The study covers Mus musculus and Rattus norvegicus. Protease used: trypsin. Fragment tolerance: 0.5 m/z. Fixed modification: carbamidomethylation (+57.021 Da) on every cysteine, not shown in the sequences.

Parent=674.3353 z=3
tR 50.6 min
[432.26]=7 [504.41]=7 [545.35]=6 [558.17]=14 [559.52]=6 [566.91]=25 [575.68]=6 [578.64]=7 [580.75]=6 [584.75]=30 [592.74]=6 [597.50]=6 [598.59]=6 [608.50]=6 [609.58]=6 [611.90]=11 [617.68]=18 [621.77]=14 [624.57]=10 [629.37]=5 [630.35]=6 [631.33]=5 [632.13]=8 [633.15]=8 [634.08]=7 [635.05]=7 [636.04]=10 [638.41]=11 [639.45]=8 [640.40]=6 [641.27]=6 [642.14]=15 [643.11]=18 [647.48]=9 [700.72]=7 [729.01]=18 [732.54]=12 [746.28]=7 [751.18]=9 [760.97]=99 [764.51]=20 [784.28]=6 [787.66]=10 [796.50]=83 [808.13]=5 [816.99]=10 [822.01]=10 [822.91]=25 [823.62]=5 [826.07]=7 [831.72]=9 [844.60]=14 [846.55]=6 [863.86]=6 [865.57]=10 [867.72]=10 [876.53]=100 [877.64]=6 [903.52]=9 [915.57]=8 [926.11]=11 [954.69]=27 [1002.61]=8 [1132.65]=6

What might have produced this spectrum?
LGVCAGESSAWGSVRPLM[+15.9949]K - very high, 99%

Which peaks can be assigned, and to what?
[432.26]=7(unassigned) [504.41]=7(y4) [545.35]=6(y9++) [558.17]=14(b6) [559.52]=6(unassigned) [566.91]=25(unassigned) [575.68]=6(unassigned) [578.64]=7(unassigned) [580.75]=6(y10++) [584.75]=30(y16+++) [592.74]=6(unassigned) [597.50]=6(unassigned) [598.59]=6(unassigned) [608.50]=6(unassigned) [609.58]=6(unassigned) [611.90]=11(unassigned) [617.68]=18(unassigned) [621.77]=14(unassigned) [624.57]=10(y11++) [629.37]=5(unassigned) [630.35]=6(unassigned) [631.33]=5(unassigned) [632.13]=8(unassigned) [633.15]=8(unassigned) [634.08]=7(unassigned) [635.05]=7(unassigned) [636.04]=10(unassigned) [638.41]=11(unassigned) [639.45]=8(unassigned) [640.40]=6(unassigned) [641.27]=6(unassigned) [642.14]=15(unassigned) [643.11]=18(unassigned) [647.48]=9(unassigned) [700.72]=7(unassigned) [729.01]=18(unassigned) [732.54]=12(y13++) [746.28]=7(unassigned) [751.18]=9(unassigned) [760.97]=99(y14++) [764.51]=20(unassigned) [784.28]=6(unassigned) [787.66]=10(unassigned) [796.50]=83(y15++) [808.13]=5(b16++) [816.99]=10(unassigned) [822.01]=10(unassigned) [822.91]=25(unassigned) [823.62]=5(unassigned) [826.07]=7(unassigned) [831.72]=9(unassigned) [844.60]=14(unassigned) [846.55]=6(y7) [863.86]=6(unassigned) [865.57]=10(unassigned) [867.72]=10(unassigned) [876.53]=100(y16++) [877.64]=6(unassigned) [903.52]=9(y8) [915.57]=8(unassigned) [926.11]=11(y17++) [954.69]=27(y18++) [1002.61]=8(unassigned) [1132.65]=6(unassigned)

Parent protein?
Polyisoprenoid diphosphate/phosphate phosphohydrolase PLPP6 (Plpp6, Q9D4F2, Mus musculus), residues 114 to 132 (not unique: other genes encoding it, 1).